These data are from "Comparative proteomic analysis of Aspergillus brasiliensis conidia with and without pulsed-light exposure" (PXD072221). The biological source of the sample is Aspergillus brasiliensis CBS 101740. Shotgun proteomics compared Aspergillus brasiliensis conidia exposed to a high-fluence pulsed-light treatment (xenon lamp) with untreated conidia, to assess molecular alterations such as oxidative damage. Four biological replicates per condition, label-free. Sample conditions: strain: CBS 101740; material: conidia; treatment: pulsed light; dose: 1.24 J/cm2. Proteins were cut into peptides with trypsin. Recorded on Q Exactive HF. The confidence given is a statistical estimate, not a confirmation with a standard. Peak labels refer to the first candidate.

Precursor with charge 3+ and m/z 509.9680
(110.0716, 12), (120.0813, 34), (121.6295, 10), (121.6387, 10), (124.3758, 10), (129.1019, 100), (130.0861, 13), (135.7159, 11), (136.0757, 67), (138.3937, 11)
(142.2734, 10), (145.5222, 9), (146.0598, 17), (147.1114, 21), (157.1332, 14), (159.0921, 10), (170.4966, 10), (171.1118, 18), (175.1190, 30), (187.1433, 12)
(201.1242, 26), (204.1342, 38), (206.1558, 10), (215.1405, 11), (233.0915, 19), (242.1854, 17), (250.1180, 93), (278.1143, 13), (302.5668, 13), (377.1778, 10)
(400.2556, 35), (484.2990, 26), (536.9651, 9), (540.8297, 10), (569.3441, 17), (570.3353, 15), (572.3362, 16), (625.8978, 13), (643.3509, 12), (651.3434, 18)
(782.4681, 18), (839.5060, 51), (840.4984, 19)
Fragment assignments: 129.1019 -> y1-H2O, 130.0861 -> y1-NH3, 136.0757 -> immonium Y, 147.1114 -> y1, 171.1118 -> VA internal, 204.1342 -> y2, 242.1854 -> LK internal, 250.1180 -> a2, 278.1143 -> b2, 377.1778 -> b3, 400.2556 -> y4, 484.2990 -> y10^2+, 572.3362 -> y6, 625.8978 -> y13^2+, 782.4681 -> y8, 839.5060 -> y9
Peptide: NYVALKGPLATPVGK
Estimated confidence: 99%
Also possible: none found
Mods: none
Calculated monoisotopic mass: 1526.8821 Da
Mass error: +0.1 ppm
Taxon: Aspergillus brasiliensis
Measured neutral mass: 1526.882 Da
Order not shown by the fragments: N1-Y2, A4-L5, P8-L9, A10-T11, P12-V13